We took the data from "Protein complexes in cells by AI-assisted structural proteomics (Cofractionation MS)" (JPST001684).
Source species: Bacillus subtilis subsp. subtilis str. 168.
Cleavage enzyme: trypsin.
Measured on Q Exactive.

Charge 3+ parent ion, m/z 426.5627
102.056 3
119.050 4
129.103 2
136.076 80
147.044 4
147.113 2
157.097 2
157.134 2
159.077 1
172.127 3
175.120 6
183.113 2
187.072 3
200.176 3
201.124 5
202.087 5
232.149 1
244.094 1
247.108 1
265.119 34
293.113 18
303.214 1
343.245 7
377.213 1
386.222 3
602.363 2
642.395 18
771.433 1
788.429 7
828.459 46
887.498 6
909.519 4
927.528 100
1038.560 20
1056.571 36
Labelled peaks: no ion series assigned
First choice: no reliable match